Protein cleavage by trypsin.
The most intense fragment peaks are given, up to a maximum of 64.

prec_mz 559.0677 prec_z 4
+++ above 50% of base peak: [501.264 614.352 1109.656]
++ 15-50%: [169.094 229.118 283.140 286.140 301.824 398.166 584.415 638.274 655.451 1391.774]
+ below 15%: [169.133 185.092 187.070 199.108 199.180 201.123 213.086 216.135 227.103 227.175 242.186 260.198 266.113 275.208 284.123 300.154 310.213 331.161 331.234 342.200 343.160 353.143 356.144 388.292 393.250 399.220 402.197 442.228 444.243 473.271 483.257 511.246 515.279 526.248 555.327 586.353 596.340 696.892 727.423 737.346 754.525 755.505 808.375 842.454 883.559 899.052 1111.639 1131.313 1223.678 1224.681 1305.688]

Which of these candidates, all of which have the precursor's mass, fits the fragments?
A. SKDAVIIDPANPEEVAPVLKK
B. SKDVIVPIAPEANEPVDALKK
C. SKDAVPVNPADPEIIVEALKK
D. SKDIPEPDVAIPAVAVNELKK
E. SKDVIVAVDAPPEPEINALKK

The answer is A, SKDAVIIDPANPEEVAPVLKK.

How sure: 99%
Labelled peaks:
| m/z | ion |
|---|---|
| 185.092 | internal DP-CO |
| 187.070 | internal DA |
| 199.108 | b2-NH3 |
| 199.180 | internal II-CO |
| 201.123 | internal ID-CO |
| 213.086 | internal DP |
| 216.135 | b2 |
| 227.103 | internal PE |
| 227.175 | internal II |
| 229.118 | internal ID |
| 242.186 | internal LK |
| 275.208 | y2 |
| 283.140 | internal PAN |
| 284.123 | internal DPA |
| 286.140 | internal DAV |
| 300.154 | internal EVA |
| 310.213 | internal PVL |
| 331.161 | b3 |
| 342.200 | internal IID |
| 356.144 | internal PEE |
| 388.292 | y3 |
| 398.166 | internal DPAN |
| 399.220 | internal DAVI |
| 402.197 | b4 |
| 473.271 | a5 |
| 483.257 | b5-H2O |
| 501.264 | b5 |
| 526.248 | internal PEEVA |
| 555.327 | y10++ |
| 584.415 | y5 |
| 586.353 | a6 |
| 596.340 | b6-H2O |
| 614.352 | b6 |
| 638.274 | internal PANPEE |
| 655.451 | y6 |
| 727.423 | b7 |
| 754.525 | y7 |
| 842.454 | b8 |
| 883.559 | y8 |
| 1109.656 | y10 |
| 1223.678 | y11 |
| 1224.681 | y11 iso1 |
| 1391.774 | y13 |